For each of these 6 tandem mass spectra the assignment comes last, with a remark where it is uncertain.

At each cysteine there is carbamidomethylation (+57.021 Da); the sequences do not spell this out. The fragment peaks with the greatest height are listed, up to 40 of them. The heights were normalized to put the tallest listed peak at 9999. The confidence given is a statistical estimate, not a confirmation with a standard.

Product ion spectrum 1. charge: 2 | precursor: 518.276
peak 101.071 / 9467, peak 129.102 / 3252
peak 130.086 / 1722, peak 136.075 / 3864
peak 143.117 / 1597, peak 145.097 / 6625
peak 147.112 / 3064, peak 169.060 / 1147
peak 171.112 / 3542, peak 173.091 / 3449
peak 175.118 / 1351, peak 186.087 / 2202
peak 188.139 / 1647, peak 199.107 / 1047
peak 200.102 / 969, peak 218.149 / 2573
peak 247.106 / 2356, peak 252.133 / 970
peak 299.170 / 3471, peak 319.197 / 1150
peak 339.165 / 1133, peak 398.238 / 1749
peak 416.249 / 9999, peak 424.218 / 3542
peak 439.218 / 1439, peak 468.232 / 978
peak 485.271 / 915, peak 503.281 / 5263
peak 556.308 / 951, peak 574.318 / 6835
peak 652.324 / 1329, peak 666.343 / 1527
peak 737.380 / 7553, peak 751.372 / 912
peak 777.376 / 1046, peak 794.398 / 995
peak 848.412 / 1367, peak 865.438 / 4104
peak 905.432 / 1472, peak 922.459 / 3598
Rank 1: LGQYASPTAK
Probability: 0.99
Lower-ranked matches: none found
Cleavages seen: 9 of 9 | Observed mass: 1034.537 Da | Order not fixed by the main ion series: none
What each peak is:
  101.071 Imm-Q
  129.102 y1-H2O
  130.086 y1-NH3
  136.075 Imm-Y
  143.117 a2
  145.097 internal TA-CO
  147.112 y1
  171.112 b2
  173.091 internal TA
  186.087 internal GQ
  199.107 internal PT
  218.149 y2
  299.170 b3
  319.197 y3
  398.238 y4-H2O
  416.249 y4
  424.218 y8-H2O 2+
  485.271 y5-H2O
  503.281 y5
  556.308 y6-H2O
  574.318 y6
  737.380 y7
  848.412 y8-NH3
  865.438 y8
  905.432 y9-NH3
  922.459 y9

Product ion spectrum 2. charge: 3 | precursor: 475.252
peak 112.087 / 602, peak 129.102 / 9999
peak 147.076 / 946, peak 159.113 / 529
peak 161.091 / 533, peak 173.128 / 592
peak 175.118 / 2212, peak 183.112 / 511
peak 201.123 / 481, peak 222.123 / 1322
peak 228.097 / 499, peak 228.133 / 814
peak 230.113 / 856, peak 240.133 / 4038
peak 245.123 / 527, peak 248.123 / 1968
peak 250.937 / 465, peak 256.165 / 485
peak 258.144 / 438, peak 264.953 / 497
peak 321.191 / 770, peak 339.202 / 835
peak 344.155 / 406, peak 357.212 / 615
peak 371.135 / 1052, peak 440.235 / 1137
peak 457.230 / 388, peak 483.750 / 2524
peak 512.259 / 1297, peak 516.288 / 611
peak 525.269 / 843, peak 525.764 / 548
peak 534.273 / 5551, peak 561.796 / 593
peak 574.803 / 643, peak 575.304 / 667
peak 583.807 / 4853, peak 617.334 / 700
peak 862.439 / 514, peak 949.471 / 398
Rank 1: EKVTSGSTTTTRR
Probability: 0.90
Lower-ranked matches: none found
Cleavages seen: 5 of 12 | Protein: Fibrinogen alpha chain (FGA, P02671) | Observed mass: 1422.734 Da | Order not fixed by the main ion series: E1-K2, G6-R12
What each peak is:
  112.087 Imm-R-NH3
  173.128 internal VT-CO
  175.118 y1
  183.112 internal VT-H2O
  201.123 internal VT
  240.133 b2-H2O
  258.144 b2
  339.202 b3-H2O
  357.212 b3
  440.235 y8 2+
  483.750 y9 2+
  516.288 y4-NH3
  525.269 y10-H2O 2+
  525.764 y10-NH3 2+
  534.273 y10 2+
  574.803 y11-H2O 2+
  575.304 y11-H2O 2+ isotope
  583.807 y11 2+
  617.334 y5-NH3
  862.439 y8-NH3
  949.471 y9-NH3

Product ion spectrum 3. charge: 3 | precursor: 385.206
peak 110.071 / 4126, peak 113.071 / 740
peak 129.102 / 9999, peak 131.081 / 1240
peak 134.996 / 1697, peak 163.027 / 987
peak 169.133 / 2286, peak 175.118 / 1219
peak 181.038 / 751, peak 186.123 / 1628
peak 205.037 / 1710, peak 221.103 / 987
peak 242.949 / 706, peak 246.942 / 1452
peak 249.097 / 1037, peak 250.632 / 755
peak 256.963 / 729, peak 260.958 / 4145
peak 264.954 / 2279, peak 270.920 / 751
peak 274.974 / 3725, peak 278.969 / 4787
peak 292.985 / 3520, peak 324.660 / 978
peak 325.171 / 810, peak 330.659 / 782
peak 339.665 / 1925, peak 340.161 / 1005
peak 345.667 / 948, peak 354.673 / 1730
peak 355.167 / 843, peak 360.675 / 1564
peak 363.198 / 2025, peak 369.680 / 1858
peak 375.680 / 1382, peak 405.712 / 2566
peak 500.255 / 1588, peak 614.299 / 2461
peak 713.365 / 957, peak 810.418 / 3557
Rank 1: ASGKPVNHSTR
Probability: 0.99
Lower-ranked matches: none found
Cleavages seen: 6 of 10 | Observed mass: 1152.596 Da | Order not fixed by the main ion series: A1-K4, S9-T10
What each peak is:
  110.071 Imm-H
  131.081 a2
  175.118 y1
  250.632 y4 2+
  363.198 y3
  405.712 y7 2+
  500.255 y4
  614.299 y5
  713.365 y6
  810.418 y7

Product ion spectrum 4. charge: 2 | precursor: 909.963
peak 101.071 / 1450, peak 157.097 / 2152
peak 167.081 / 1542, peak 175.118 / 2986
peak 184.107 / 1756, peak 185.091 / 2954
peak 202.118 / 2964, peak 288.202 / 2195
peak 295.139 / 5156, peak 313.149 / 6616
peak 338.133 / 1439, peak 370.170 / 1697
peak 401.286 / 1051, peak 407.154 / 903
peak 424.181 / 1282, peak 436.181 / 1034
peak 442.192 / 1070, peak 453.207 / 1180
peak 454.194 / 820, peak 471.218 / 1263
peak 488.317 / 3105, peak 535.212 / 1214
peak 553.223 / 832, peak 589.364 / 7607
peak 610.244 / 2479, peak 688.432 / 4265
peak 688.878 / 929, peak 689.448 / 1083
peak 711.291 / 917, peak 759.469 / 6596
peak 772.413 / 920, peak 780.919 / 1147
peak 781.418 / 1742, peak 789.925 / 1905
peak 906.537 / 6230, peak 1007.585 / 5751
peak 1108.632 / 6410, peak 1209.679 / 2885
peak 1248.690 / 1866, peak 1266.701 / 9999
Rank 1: [-17.0265]-QEPSQGTTTFAVTSILR
Probability: 0.99
Lower-ranked matches: none found
Cleavages seen: 14 of 16 | Protein: Immunoglobulin heavy constant alpha 1 (IGHA1, P01876) | Observed mass: 1817.911 Da | Order not fixed by the main ion series: Q1-E2, S4-Q5
What each peak is:
  101.071 Imm-Q
  157.097 internal PS-CO
  167.081 internal PS-H2O
  175.118 y1
  185.091 internal PS
  288.202 y2
  295.139 internal PSQ-H2O
  313.149 internal PSQ
  338.133 b3
  370.170 internal PSQG
  401.286 y3
  407.154 b4-H2O
  442.192 internal EPSQ
  471.218 internal PSQGT
  488.317 y4
  535.212 b5-H2O
  553.223 b5
  589.364 y5
  610.244 b6
  688.432 y6
  688.878 y13-H2O 2+
  711.291 b7
  759.469 y7
  780.919 y15-H2O 2+
  781.418 y15-NH3 2+
  789.925 y15 2+
  906.537 y8
  1007.585 y9
  1108.632 y10
  1209.679 y11
  1248.690 y12-H2O
  1266.701 y12

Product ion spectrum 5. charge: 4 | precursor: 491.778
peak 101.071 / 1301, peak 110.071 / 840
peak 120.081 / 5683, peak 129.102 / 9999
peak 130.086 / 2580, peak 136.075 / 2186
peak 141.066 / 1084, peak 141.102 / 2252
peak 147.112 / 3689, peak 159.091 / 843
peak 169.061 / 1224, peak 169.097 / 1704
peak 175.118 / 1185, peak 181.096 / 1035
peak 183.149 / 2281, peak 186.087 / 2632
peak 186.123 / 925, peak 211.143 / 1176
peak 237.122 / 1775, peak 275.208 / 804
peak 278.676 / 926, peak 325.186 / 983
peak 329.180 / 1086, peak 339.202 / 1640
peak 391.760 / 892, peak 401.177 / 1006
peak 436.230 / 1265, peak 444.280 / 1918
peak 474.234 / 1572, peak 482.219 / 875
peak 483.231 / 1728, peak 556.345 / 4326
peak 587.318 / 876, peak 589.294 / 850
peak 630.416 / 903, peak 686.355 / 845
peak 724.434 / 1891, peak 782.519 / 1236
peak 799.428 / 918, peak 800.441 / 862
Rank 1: ANAGKPKDPTFIPAPIQAK
Probability: 0.60
Lower-ranked matches: none found
Observed mass: 1963.083 Da
What each peak is:
  101.071 Imm-Q
  120.081 Imm-F
  129.102 y1-H2O
  130.086 y1-NH3
  147.112 y1
  169.061 b2-NH3
  186.087 b2
  278.676 y5 2+
  329.180 y3-NH3
  339.202 internal PIQ
  556.345 y5
  724.434 y7

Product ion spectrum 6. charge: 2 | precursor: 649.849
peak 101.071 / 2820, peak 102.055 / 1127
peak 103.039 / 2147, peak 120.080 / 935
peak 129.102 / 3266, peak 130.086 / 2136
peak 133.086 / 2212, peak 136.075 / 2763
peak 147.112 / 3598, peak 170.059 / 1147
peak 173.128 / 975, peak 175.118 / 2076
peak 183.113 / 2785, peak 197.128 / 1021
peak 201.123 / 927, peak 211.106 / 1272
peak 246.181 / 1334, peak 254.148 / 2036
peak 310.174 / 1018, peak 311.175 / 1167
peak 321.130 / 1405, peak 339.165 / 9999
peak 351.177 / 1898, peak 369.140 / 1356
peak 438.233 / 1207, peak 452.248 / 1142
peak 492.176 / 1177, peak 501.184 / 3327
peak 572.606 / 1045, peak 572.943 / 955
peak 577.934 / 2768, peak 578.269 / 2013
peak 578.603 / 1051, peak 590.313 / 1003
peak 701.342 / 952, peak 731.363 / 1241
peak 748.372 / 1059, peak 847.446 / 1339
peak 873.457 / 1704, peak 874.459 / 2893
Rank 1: not identified
Observed mass: 1297.683 Da

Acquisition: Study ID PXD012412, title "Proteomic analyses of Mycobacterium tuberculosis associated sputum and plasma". Species listed for the study: Mycobacterium tuberculosis and Homo sapiens. Proteomic survey of sputum and blood plasma from people with active tuberculosis, latent tuberculosis and healthy individuals, aiming to find biomarkers that distinguish infection outcomes. Cleaved with trypsin. Acquired on Q Exactive with HCD.